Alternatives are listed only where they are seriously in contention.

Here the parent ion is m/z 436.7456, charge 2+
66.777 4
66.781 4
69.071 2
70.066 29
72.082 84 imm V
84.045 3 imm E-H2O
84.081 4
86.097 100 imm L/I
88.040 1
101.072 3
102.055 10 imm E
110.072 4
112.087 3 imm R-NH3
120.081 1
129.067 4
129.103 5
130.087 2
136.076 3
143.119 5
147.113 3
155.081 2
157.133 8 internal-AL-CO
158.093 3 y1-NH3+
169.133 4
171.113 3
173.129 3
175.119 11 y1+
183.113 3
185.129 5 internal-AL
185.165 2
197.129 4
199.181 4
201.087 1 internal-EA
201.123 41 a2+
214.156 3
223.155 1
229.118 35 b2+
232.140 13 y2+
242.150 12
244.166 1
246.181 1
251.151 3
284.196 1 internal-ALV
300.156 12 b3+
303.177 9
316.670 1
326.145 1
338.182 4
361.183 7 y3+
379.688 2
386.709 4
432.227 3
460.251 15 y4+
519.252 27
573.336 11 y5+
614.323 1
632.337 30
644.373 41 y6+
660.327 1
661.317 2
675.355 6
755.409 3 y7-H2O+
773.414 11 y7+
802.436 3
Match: VEALVEGR (firm)
Formula: C37H65N11O13 | Monoisotopic mass: 871.4763 Da | Precursor error: +0.4 ppm | Bond coverage: 7 of 7 | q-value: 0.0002 | Source protein: Conserved domain protein (MXAN_0751, Q1DEA6) | Residues: 217-224 | Species: Myxococcus xanthus | Order not shown by the fragments: none

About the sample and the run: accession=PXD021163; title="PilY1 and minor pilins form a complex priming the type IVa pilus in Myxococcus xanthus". Organism: Myxococcus xanthus DK 1622. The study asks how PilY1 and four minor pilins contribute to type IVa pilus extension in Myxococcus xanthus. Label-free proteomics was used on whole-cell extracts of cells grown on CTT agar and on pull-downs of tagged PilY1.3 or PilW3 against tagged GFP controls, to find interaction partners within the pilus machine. Conditions of this sample: strain: DK1622 derivative. The enzyme used for digestion was trypsin. The instrument in this experiment was Q Exactive.